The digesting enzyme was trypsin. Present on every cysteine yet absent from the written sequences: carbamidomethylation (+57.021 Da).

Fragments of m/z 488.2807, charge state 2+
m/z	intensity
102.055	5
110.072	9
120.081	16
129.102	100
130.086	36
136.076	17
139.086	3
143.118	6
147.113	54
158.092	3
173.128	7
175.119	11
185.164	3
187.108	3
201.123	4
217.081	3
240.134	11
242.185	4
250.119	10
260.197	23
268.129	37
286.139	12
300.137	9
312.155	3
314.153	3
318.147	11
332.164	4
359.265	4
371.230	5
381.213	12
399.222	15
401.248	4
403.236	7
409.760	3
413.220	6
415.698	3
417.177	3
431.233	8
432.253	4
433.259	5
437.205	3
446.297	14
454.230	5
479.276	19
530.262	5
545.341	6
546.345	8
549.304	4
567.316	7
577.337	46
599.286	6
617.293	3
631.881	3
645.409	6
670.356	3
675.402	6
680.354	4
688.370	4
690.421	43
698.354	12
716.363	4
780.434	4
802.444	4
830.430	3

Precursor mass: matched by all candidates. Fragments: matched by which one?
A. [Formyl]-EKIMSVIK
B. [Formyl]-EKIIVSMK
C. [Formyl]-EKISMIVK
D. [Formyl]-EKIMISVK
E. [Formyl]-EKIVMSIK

A; [Formyl]-EKIMSVIK. Matched ions (b and y): 12 for A, 6 for B, 8 for C, 8 for D and 8 for E.

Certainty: good, 85%
Assignments: 102.06 -> immonium E, 129.10 -> y1-H2O, 130.09 -> y1-NH3, 147.11 -> y1, 187.11 -> SV internal, 242.19 -> y2-H2O, 260.20 -> y2, 268.13 -> b2-H2O, 286.14 -> b2, 300.14 -> MSV-H2O internal, 314.15 -> IMS-H2O internal, 318.15 -> MSV internal, 332.16 -> IMS internal, 359.27 -> y3, 371.23 -> a3, 381.21 -> b3-H2O, 399.22 -> b3, 401.25 -> y7-NH3^2, 409.76 -> y7^2, 431.23 -> IMSV internal, 446.30 -> y4, 479.28 -> parent-H2O^2, 530.26 -> b4, 577.34 -> y5, 599.29 -> b5-H2O, 617.29 -> b5, 688.37 -> a6, 690.42 -> y6, 698.35 -> b6-H2O, 716.36 -> b6